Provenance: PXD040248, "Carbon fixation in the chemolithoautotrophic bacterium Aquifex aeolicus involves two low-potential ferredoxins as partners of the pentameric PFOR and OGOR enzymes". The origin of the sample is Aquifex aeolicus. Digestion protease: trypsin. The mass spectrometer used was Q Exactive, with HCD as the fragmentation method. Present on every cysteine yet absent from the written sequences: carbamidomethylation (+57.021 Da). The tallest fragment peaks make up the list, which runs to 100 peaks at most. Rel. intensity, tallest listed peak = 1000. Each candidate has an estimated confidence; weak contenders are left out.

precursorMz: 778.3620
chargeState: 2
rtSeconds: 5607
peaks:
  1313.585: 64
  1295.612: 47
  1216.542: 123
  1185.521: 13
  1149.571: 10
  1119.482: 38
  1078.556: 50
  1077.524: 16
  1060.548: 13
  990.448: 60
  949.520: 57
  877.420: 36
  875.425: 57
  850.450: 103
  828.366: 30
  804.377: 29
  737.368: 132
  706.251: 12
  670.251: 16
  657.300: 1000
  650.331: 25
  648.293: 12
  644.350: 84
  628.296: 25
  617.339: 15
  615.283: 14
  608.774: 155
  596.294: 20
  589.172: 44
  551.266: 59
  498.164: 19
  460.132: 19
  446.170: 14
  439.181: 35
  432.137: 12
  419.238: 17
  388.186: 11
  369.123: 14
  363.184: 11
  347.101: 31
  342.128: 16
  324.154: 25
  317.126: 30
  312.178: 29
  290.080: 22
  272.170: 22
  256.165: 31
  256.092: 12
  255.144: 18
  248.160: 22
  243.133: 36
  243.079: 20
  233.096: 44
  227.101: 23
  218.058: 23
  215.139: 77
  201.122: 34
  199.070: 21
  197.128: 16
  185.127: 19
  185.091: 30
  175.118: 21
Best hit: EIPPEDACPQFPR (secure)
Mods: only the fixed ones | Theoretical neutral mass: 1554.7137 Da | Precursor mass error: -2.7 ppm | Intensity explained: 63% | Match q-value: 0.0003 | Residues the ladder does not order: E1-I2, P9-Q10
Fragment annotation: y1 +R = 175.118 | y2 +P = 272.170 | y3 +F = 419.238 | y5 +PQ = 644.350 | y6 +C = 804.377 | y7 +A = 875.425 | y8 +D = 990.448 | y9 +E = 1119.482 | y10 +P = 1216.542 | y10²⁺ = 608.774 | y11 +P = 1313.585 | y11²⁺ = 657.300 | b2 +EI = 243.133 | y2-NH3 = 255.144 | y11-H2O²⁺ = 648.293 | a2 = 215.139 | PE internal = 227.101 | PPE internal = 324.154 | PED internal = 342.128 | DAC internal = 347.101 | PPED internal = 439.181 | PPEDAC internal = 670.251